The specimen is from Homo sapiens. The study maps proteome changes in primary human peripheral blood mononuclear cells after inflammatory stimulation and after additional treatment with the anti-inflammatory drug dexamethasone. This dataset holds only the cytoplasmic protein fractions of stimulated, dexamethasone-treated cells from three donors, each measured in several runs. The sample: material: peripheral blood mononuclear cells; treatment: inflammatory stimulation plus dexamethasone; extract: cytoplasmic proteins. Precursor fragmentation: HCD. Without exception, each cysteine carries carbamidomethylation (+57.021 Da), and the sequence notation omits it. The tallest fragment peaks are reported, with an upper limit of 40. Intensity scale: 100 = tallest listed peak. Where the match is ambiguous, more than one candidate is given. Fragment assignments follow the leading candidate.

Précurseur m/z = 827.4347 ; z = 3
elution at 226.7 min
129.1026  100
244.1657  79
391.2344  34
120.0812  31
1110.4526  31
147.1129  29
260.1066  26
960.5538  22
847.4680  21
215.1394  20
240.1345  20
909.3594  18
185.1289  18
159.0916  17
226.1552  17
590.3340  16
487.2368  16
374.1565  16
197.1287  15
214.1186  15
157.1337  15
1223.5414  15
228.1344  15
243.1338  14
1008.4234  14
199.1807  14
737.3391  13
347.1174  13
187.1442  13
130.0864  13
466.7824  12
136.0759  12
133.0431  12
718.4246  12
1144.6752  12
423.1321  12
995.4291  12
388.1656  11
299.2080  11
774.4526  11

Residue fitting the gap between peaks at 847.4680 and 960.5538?
The residue matching the gap of 113.0858 is leucine or isoleucine (L/I), residue mass 113.0841.

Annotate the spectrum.
129.1026 is y1-H2O; 244.1657 is y2; 391.2344 is y3; 120.0812 is F immonium; 1110.4526 is y8; 147.1129 is y1; 960.5538 is b10; 847.4680 is b9; 215.1394 is a2; 185.1289 is internal LA; 159.0916 is W immonium; 226.1552 is y2-H2O; 157.1337 is internal LA-CO; 1223.5414 is y9; 243.1338 is b2; 737.3391 is y5; 347.1174 is internal CW; 130.0864 is y1-NH3; 133.0431 is C(cam) immonium; 1144.6752 is b12; 995.4291 is y7

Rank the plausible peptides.
IEKPAGPPGILALLDEECWFPK
Posterior probability: 0.99

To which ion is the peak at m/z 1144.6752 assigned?
The identity of the m/z 1144.6752 peak is b12: the first 12 residues (IEKPAGPPGILA), charge 1+.

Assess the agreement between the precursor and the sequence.
With a calculated m/z of 827.4346, the error comes to +0.1 ppm.

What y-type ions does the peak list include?
y1, y2, y3, y5, y7, y8 and y9.